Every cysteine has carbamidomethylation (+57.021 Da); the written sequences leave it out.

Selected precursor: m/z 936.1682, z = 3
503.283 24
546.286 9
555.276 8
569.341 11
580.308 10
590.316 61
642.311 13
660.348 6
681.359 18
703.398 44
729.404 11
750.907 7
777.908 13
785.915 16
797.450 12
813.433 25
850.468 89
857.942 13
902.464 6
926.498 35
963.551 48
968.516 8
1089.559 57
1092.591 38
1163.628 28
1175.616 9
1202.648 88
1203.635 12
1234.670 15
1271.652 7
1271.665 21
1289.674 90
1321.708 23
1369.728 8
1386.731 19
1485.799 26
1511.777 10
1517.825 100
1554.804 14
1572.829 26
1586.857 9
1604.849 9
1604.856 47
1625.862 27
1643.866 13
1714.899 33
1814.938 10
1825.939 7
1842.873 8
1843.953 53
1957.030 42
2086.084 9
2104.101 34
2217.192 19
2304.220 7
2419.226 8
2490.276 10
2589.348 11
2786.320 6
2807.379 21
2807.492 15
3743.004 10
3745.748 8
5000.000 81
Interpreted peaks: y5 (503.28), y6 (590.32), y7 (703.40), y8 (850.47), y9 (963.55), y10 (1092.59), y11 (1163.63), y12 (1234.67), y13 (1321.71), y15 (1517.83), y16 (1604.86), b5 (569.34), b7 (797.45), b8 (926.50), b9 (1089.56), b10 (1202.65), b11 (1289.67), b12 (1386.73), b13 (1485.80), b14 (1572.83), b15 (1643.87), b16 (1714.90), b17 (1843.95), b18 (1957.03), b19 (2104.10), b20 (2217.19), b21 (2304.22), b22 (2419.23), b23 (2490.28), b24 (2589.35), y15-NH3++ (750.91), y16-H2O (1586.86), b11-H2O (1271.67), b14-H2O (1554.80), b14-H2O++ (777.91), b15-H2O (1625.86), b15-H2O++ (813.43), b17-H2O (1825.94), b19-H2O (2086.08), internal PVSAAE (555.28)
Proposed peptide: ARLDILDEYISPVSAAELFLSDAVAK (99%)
Modifications: none
Chemical formula: C127H204N30O41
Calculated mass: 2805.4800 Da
Mass error: +1.0 ppm
Backbone bonds with an ion: 19 of 25
Precursor neutral mass: 2805.483 Da
Order taken from the database: A1-I5, L6-D7, A25-K26

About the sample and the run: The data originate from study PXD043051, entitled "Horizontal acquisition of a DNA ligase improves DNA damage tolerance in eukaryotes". Source organism: Adineta vaga. Sample conditions: material: whole animal soluble protein extract. Peptides were generated by digestion with trypsin. Data were collected on timsTOF Pro.